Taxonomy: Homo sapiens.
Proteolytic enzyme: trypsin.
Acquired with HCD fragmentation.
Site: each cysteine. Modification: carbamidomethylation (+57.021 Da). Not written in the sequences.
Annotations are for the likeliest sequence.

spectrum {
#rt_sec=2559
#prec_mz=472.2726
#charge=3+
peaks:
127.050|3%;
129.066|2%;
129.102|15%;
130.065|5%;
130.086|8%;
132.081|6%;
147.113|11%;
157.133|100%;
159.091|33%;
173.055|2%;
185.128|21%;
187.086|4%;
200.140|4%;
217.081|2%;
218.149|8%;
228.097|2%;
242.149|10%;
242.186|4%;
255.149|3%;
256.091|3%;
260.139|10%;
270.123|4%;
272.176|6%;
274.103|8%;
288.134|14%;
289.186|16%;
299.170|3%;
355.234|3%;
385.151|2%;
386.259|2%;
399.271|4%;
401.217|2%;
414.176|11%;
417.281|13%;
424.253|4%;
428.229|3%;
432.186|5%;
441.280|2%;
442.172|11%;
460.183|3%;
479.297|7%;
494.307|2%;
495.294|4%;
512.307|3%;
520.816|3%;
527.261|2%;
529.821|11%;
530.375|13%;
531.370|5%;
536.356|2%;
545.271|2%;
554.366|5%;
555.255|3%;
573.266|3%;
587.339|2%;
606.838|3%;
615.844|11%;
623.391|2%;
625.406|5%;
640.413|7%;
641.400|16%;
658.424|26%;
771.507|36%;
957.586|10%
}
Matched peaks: 129.102 y1-H2O | 130.086 y1-NH3 | 147.113 y1 | 157.133 a2 | 159.091 immonium W | 173.055 internal-GD | 185.128 b2 | 200.140 y2-H2O | 217.081 internal-DT | 218.149 y2 | 242.149 b3 | 242.186 internal-IK | 256.091 internal-GDT-H2O | 260.139 internal-TW-CO | 270.123 internal-TW-H2O | 274.103 internal-GDT | 288.134 internal-TW | 289.186 y3 | 355.234 internal-LQI | 386.259 y7++ | 399.271 y4-H2O | 401.217 internal-TWL | 417.281 y4 | 428.229 internal-WLQ | 441.280 internal-QIKA | 460.183 internal-GDTW | 479.297 y8++ | 520.816 y9-H2O++ | 529.821 y9++ | 587.339 y10++ | 606.838 y11-H2O++ | 615.844 y11++ | 641.400 y6-NH3 | 658.424 y6 | 771.507 y7 | 957.586 y8
Sequence: ALGDTWLQIKAAK
Reliability: 0.99
Calculated mass: 1413.7980 Da
Precursor mass error: -1.4 ppm
Organism: Homo sapiens